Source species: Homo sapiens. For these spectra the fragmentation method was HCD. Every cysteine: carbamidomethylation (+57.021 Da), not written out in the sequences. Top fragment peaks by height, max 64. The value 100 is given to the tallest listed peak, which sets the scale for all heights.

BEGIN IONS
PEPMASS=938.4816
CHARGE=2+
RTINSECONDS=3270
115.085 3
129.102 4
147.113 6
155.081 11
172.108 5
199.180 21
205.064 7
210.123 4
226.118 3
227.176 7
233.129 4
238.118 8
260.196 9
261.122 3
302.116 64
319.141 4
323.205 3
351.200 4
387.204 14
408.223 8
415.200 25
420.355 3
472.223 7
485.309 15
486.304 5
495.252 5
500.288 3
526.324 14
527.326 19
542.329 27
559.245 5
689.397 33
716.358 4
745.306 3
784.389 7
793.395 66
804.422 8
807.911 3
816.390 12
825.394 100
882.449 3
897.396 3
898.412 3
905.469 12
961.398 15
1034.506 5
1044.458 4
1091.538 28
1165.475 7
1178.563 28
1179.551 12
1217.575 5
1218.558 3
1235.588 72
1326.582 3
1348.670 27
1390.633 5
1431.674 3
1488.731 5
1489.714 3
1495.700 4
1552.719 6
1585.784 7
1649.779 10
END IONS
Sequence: LLPGM(ox)LGSGETDFGPQLK (high, 99%)
Formula: C83H134N20O27S | Theoretical neutral mass: 1874.9448 Da | Error: +2.0 ppm | Bond coverage: 15 of 17 | From protein: Serine hydrolase BPHL (BPHL, Q86WA6) | Species: Homo sapiens | Observed mass: 1874.949 Da | Order not fixed by the main ion series: P15-Q16
Peak annotations:
mz,ion
129.102,y1-H2O
147.113,y1
155.081,int. PG
199.180,a2
205.064,int. GM(ox)
226.118,int. PQ
227.176,b2
260.196,y2
302.116,int. PGM(ox)
415.200,int. LPGM(ox)
472.223,int. PGM(ox)LG
485.309,y4
542.329,y5
689.397,y6
793.395,y16-CH4SO^2
804.422,y7
816.390,y16-H2O^2
825.394,y16^2
905.469,y8
1034.506,y9
1091.538,y10
1178.563,y11
1217.575,y12-H2O
1218.558,y12-NH3
1235.588,y12
1348.670,y13
1488.731,y15-CH4SO
1495.700,y14
1552.719,y15
1585.784,y16-CH4SO
1649.779,y16